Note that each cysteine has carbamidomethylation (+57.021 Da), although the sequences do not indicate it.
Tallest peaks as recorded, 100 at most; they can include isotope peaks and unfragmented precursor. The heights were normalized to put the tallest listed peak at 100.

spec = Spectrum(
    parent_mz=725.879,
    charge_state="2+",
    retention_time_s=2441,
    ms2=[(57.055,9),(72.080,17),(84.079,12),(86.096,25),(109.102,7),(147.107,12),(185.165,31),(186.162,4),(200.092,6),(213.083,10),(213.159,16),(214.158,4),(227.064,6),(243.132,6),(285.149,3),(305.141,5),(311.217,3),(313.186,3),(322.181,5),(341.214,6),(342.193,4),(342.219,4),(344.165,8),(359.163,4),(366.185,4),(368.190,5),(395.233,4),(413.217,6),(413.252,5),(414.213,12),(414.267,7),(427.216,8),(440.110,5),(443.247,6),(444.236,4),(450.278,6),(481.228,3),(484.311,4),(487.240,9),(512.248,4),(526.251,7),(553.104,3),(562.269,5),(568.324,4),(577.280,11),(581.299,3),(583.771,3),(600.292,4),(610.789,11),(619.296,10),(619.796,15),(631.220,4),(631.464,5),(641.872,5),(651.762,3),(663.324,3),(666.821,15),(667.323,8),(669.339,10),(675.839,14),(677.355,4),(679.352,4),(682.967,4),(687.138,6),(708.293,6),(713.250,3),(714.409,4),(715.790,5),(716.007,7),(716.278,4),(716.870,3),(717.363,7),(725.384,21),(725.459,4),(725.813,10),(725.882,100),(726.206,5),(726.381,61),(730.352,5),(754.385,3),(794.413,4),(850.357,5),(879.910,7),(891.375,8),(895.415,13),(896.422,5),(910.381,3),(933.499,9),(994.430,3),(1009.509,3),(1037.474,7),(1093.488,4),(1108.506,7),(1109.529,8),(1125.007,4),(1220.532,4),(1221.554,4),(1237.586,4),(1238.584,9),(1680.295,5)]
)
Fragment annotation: 450.278 = y3 | 679.352 = y5 | 895.415 = y7 | 1109.529 = y9 | 1238.584 = y10 | 619.796 = y10^2+ | 669.339 = y11^2+ | 213.159 = b2 | 342.193 = b3 | 443.247 = b4 | 1221.554 = y10-17 | 610.789 = y10-18^2+ | 754.385 = b7-18 | 185.165 = a2 | 716.870 = precursor-18^2+ | 717.363 = precursor-17^2+ | 72.080 = imm(V) | 84.079 = imm(K-17) | 86.096 = imm(L/I) | 896.422 = y7 M+1
Possible identities:
#1 LVETLTDNDFRK (prob. 0.99)
Chemical formula: C63H103N17O22; Calculated mass: 1449.7464 Da; Explained intensity: 25%; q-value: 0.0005; Measured neutral mass: 1449.743 Da; Residues the ladder does not order: T6-D7, N8-D9, F10-K12

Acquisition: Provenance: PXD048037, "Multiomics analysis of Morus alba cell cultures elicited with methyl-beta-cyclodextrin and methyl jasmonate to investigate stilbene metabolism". Organism(s): Morus alba. Recorded for this sample: material: suspension culture cells; extract: total protein, phenol extraction, tryptic digest; treatment: control (unelicited); time: 72 h. Digestion enzyme: trypsin. Data were collected with CID fragmentation on 6550 iFunnel Q-TOF LC/MS.